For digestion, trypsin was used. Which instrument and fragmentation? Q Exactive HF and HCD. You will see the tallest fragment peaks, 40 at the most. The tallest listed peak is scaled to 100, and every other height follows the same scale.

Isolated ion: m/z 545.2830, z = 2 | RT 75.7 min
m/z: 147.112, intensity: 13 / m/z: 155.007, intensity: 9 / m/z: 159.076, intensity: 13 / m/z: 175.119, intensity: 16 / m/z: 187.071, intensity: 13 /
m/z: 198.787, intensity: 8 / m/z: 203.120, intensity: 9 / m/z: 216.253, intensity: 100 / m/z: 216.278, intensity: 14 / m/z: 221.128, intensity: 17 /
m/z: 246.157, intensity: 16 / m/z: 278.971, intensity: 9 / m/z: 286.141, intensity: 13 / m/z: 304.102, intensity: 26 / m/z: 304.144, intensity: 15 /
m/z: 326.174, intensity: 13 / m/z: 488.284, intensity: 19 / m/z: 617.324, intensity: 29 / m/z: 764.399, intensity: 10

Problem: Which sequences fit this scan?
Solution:
  (pyro)-QLTFEEIAR (99%)

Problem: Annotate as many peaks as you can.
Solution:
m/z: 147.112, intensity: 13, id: unassigned / m/z: 155.007, intensity: 9, id: unassigned / m/z: 159.076, intensity: 13, id: unassigned / m/z: 175.119, intensity: 16, id: y1 / m/z: 187.071, intensity: 13, id: unassigned /
m/z: 198.787, intensity: 8, id: unassigned / m/z: 203.120, intensity: 9, id: unassigned / m/z: 216.253, intensity: 100, id: unassigned / m/z: 216.278, intensity: 14, id: unassigned / m/z: 221.128, intensity: 17, id: unassigned /
m/z: 246.157, intensity: 16, id: y2 / m/z: 278.971, intensity: 9, id: unassigned / m/z: 286.141, intensity: 13, id: unassigned / m/z: 304.102, intensity: 26, id: unassigned / m/z: 304.144, intensity: 15, id: unassigned /
m/z: 326.174, intensity: 13, id: b3 / m/z: 488.284, intensity: 19, id: y4 / m/z: 617.324, intensity: 29, id: y5 / m/z: 764.399, intensity: 10, id: y6

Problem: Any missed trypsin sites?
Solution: No missed cleavages.

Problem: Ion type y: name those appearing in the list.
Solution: y1, y2, y4, y5 and y6.

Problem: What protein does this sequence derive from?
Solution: 26S proteasome non-ATPase regulatory subunit 13 (PSMD13, Q5E964), residues 290 to 298.